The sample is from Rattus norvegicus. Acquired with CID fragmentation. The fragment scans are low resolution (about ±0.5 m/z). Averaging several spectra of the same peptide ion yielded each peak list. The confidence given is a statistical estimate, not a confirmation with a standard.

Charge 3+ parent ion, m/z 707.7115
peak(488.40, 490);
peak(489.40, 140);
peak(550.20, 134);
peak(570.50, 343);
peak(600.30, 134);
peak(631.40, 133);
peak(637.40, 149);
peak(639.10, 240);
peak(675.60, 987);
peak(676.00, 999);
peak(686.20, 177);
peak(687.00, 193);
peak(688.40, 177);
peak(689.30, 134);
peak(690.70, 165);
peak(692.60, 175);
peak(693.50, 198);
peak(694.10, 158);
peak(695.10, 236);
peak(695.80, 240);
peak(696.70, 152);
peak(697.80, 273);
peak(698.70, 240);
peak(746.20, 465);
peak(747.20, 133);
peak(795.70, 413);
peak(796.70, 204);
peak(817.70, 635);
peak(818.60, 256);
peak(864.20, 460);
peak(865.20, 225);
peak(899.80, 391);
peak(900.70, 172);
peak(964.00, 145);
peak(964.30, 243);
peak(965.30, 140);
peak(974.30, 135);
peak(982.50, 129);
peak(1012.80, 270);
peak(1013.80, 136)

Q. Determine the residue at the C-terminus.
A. Arginine (R).

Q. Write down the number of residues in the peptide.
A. It contains 19 residues.

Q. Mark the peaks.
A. y18³⁺ 675.60, b15²⁺ 817.70, y4 488.40, y13²⁺ 746.20, y15²⁺ 864.20, y14²⁺ 795.70, y16²⁺ 899.80, y10²⁺ 570.50, y18²⁺ 1012.80, y17²⁺ 964.30, y11²⁺ 639.10, y4 iso1 489.40, b18²⁺ 974.30, b6 631.40, b9 982.50

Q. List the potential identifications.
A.
1. PPEAHVTLHPRPEGDVTLR (99%)